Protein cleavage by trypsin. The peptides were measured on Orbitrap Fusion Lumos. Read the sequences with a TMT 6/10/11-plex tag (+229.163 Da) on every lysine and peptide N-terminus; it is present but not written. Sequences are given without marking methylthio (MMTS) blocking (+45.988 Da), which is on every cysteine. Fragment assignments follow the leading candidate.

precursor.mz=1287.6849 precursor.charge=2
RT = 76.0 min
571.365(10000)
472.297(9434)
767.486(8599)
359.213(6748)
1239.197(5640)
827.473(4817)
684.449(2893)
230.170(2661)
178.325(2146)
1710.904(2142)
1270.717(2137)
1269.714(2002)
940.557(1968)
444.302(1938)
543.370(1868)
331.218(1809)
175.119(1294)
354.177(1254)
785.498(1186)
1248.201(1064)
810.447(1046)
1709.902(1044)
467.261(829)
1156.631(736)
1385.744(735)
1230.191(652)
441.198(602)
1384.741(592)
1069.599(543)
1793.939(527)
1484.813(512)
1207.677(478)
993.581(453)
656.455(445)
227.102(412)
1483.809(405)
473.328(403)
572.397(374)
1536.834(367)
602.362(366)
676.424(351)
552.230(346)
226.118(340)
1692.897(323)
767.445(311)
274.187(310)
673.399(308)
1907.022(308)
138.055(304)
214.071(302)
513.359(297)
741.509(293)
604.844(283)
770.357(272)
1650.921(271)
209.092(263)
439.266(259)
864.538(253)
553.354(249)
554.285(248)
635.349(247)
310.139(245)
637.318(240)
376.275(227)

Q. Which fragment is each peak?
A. 175.119 = y1, 274.187 = y2, 602.362 = y5, 673.399 = y6, 827.473 = y8, 940.557 = y9, 1069.599 = y10, 1156.631 = y11, 1269.714 = y12, 1384.741 = y13, 1483.809 = y14, 1709.902 = y16, 359.213 = b1, 472.297 = b2, 571.365 = b3, 684.449 = b4, 810.447 = y8-NH3, 553.354 = b3-H2O, 767.486 = b5-H3PO4, 864.538 = b6-H3PO4, 993.581 = b7-H3PO4, 1207.677 = b9-H3PO4, 1536.834 = b12-H3PO4, 331.218 = a1, 444.302 = a2, 543.370 = a3, 656.455 = a4, 209.092 = internal PE-H2O, 226.118 = internal PGA, 227.102 = internal PE, 354.177 = internal PGAQ, 441.198 = internal PEVD, 467.261 = internal PGAQI, 554.285 = internal PEVDL, 230.170 = intact tag, 1270.717 = y12 13C, 1385.744 = y13 13C, 1484.813 = y14 13C

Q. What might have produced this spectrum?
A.
#1 ELVIT[+79.9663]PEVDLSEIPGAQISVR, probability 99%

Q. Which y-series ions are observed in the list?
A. y1, y2, y5, y6, y8, y9, y10, y11, y12, y13, y14 and y16.

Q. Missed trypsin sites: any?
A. No, none.